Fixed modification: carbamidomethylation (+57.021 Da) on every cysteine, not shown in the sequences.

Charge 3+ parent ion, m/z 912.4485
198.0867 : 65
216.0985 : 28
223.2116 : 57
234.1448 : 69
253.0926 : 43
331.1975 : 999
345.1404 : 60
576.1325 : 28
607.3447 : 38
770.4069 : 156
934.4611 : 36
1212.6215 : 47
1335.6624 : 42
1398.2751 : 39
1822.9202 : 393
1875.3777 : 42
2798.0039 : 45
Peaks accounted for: y2 at 234.1448 | y3 at 331.1975 | y5 at 607.3447 | y6 at 770.4069 | y10 at 1212.6215 | b3 at 216.0985 | b4 at 345.1404 | b3-18 at 198.0867
ID: ASGEFAAFRDPSVTSNQTVYYIPSK
How sure: probable
Alternative assignments: -
Theoretical neutral mass: 2734.3239 Da; Precursor error: -0.1 ppm; Protein: Putative CRISPR-associated protein Cas5d (cas5-1, A0A060HR59); Position in protein: 9-33; Taxon: Nitrososphaera viennensis; Order not shown by the fragments: A1-G3, F5-S15, N16-V19, Y21-I22, S24-K25

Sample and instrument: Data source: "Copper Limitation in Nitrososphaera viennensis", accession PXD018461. Species: Nitrososphaera viennensis EN76. The sample: strain: EN76; material: cells; treatment: copper limitation (TETA chelator); time: 13 days; extract: TRIzol protein extract. Cleaved with trypsin. The mass spectrometer was Q Exactive Plus. The software merged each recognised isotope cluster into one peak at charge 1.